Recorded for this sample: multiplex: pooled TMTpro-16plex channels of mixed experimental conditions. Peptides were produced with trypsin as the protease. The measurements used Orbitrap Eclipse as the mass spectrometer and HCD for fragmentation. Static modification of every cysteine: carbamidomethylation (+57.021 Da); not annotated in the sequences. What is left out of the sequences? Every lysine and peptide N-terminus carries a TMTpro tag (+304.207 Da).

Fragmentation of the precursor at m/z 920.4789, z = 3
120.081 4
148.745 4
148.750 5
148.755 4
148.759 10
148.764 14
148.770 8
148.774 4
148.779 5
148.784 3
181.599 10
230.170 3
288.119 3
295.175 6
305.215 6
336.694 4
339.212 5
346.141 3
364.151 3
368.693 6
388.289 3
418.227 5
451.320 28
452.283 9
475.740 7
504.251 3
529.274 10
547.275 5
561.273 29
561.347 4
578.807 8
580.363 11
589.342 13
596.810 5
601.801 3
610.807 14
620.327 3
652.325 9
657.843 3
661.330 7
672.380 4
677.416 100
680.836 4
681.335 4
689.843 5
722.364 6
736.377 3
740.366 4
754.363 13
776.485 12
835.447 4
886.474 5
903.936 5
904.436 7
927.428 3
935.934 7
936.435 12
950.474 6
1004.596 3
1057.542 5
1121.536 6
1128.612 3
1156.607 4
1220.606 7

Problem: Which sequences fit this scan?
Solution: FHM(ox)VDGNVTGEFTDLVPEK [very high, 99%]

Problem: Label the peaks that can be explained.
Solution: 451.320 [y(1) +K]; 580.363 [y(2) +E]; 677.416 [y(3) +P]; 339.212 [y(3) 2+]; 776.485 [y(4) +V]; 1004.596 [y(6) +DL]; 452.283 [b(1) +F]; 589.342 [b(2) +H]; 295.175 [b(2) 2+]; 736.377 [b(3) +M(ox)]; 368.693 [b(3) 2+]; 835.447 [b(4) +V]; 418.227 [b(4) 2+]; 950.474 [b(5) +D]; 475.740 [b(5) 2+]; 504.251 [b(6) 2+ +G]; 1121.536 [b(7) +N]; 561.273 [b(7) 2+]; 1220.606 [b(8) +V]; 610.807 [b(8) 2+]; 661.330 [b(9) 2+ +T]; 689.843 [b(10) 2+ +G]; 754.363 [b(11) 2+ +E]; 935.934 [b(14) 2+ +FTD]; 672.380 [b(3)-CH4SO]; 886.474 [b(5)-CH4SO]; 1057.542 [b(7)-CH4SO]; 1156.607 [b(8)-CH4SO]; 601.801 [b(8)-H2O 2+]; 652.325 [b(9)-H2O 2+]; 680.836 [b(10)-H2O 2+]; 681.335 [b(10)-NH3 2+]; 927.428 [b(14)-NH3 2+]; 561.347 [a(2)]; 288.119 [int. TGE]; 346.141 [int. FTD-H2O]; 364.151 [int. FTD]; 120.081 [F immonium]; 305.215 [tag ion]; 936.435 [b(14) 2+ iso1]

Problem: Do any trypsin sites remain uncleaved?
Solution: There are none.

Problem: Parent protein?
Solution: Activator of 90 kDa heat shock protein ATPase homolog 1 (Ahsa1, Q8BK64), residues 250 to 268.

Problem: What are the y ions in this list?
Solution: y1, y2, y3, y4 and y6.

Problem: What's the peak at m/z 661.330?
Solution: Peak at m/z 661.330, assigned b(9) 2+: the first 9 residues (FHMVDGNVT), charge 2+.